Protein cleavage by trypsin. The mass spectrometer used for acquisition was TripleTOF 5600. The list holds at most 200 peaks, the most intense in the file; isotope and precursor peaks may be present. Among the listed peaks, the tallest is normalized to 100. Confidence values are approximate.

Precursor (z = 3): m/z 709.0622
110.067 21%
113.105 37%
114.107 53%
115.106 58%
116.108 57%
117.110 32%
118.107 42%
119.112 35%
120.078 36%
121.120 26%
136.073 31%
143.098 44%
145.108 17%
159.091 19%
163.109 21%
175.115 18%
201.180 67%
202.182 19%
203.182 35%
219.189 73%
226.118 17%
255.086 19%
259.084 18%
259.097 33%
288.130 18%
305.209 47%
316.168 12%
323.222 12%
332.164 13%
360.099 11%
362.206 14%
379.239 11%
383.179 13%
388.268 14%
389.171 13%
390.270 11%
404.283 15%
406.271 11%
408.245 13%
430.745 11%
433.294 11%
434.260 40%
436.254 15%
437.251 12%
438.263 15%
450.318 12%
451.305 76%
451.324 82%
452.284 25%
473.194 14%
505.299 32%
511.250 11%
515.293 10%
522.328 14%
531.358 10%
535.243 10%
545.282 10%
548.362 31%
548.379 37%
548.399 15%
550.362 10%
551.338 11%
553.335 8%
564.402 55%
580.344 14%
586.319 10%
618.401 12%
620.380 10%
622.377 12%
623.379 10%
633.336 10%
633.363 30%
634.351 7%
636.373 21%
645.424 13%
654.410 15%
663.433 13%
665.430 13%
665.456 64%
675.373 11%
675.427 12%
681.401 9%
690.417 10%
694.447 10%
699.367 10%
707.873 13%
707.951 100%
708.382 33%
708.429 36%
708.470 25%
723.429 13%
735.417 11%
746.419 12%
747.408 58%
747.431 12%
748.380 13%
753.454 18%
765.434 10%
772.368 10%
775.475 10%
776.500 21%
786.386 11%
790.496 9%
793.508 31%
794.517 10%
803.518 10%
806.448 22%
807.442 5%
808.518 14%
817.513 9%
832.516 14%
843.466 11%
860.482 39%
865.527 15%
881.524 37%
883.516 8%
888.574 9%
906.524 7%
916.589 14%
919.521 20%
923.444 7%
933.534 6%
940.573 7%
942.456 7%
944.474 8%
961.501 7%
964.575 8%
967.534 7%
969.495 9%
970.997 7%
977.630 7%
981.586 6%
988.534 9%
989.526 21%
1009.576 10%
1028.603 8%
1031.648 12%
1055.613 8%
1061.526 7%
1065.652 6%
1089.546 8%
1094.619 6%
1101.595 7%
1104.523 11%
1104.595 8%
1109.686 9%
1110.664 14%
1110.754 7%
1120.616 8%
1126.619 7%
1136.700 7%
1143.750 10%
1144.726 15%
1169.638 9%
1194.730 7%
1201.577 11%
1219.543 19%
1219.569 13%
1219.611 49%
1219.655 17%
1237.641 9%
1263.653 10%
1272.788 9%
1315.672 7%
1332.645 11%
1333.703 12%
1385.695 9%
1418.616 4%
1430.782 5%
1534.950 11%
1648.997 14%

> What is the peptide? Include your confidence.
[iTRAQ8plex]-EAQNLEDDLQTLK[iTRAQ8plex], firm, 99%

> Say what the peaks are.
451.324 y1
665.456 y3
747.408 b4
115.106 reporter
116.108 reporter
564.402 y2
114.107 reporter
118.107 reporter
434.260 b1
860.482 b5
113.105 reporter
119.112 reporter
505.299 b2
117.110 reporter
793.508 y4
633.363 b3
121.120 reporter
776.500 y4-17
989.526 b6
473.194 int LEDD
1219.569 b8
406.271 a1
843.466 b5-17
1201.577 b8-18
1332.645 b9
794.517 y4 M+1
888.574 y5-18